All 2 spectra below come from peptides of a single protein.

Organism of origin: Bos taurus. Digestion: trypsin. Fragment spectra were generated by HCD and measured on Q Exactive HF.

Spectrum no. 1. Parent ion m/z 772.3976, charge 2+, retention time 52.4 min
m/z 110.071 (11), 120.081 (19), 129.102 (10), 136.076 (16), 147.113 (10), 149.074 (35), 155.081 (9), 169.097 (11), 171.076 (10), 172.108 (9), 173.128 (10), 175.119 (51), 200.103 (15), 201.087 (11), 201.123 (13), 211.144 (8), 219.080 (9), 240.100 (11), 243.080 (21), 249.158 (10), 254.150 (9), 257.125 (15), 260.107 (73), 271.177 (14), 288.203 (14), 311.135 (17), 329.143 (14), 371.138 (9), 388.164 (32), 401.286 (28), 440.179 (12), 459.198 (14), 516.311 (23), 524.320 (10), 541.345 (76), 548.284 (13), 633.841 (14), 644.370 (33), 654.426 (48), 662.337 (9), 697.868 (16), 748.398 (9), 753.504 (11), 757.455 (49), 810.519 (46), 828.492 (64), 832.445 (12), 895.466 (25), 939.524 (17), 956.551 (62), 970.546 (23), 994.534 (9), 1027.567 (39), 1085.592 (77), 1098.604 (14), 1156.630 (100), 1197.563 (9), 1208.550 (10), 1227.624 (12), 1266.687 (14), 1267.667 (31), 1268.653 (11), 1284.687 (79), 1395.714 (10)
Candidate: MQQAEQALQDLLR
Confidence: 99%
Matched peaks:
internal-QA-CO 172.11
y1+ 175.12
internal-QA 200.10
b2-NH3+ 243.08
internal-QQ 257.13
b2+ 260.11
y2-NH3+ 271.18
y2+ 288.20
internal-QAE-H2O 311.14
internal-QAE 329.14
b3-NH3+ 371.14
b3+ 388.16
y3+ 401.29
b4+ 459.20
y4+ 516.31
y11-H2O++ 633.84
y5+ 644.37
y12-H2O++ 697.87
y6+ 757.46
y7+ 828.49
y8-NH3+ 939.52
y8+ 956.55
y9+ 1085.59
y10+ 1156.63
y11-H2O+ 1266.69
y11-NH3+ 1267.67
y11+ 1284.69
y12-NH3+ 1395.71
Likely co-fragmented peptide: AELQHIATNDNLVFTVPEFR (3+, m/z 772.07): b2+ 201.09, y4+ 548.28, y6+ 748.40, y7+ 895.47, y8+ 994.53

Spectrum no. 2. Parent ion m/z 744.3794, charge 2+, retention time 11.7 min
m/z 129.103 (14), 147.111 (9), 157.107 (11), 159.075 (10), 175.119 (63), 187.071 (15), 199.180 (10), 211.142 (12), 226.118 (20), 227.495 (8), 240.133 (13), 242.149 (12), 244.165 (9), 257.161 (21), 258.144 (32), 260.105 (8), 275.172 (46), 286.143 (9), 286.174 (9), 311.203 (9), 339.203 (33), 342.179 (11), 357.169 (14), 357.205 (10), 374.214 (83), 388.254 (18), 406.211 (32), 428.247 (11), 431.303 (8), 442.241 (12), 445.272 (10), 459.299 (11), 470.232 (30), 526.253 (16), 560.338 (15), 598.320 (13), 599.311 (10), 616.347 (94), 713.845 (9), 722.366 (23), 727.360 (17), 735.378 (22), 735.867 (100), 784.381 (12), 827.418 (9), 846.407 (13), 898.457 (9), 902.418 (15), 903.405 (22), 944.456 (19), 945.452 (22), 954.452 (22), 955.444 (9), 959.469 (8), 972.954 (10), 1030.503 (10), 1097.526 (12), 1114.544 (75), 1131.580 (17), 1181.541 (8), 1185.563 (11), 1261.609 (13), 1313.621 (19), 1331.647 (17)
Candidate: RAETALGGAATDAQR
Confidence: 99%
Matched peaks:
y1-H2O+ 157.11
y1+ 175.12
internal-ALG 242.15
internal-TAL 286.17
y3+ 374.21
precursor-H2O++ 735.38
precursor-NH3++ 735.87
y9+ 846.41
b10+ 898.46
b12-NH3+ 1097.53
b12+ 1114.54
y12+ 1131.58
b13+ 1185.56
b14+ 1313.62
y14+ 1331.65

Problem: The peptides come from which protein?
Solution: Laminin subunit gamma-2 (LAMC2, A0AAA9ST58).

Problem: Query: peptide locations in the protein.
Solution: MQQAEQALQDLLR (654-666), RAETALGGAATDAQR (990-1004).

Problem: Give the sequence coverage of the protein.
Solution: Sequence coverage: 28/1191 residues, 2%.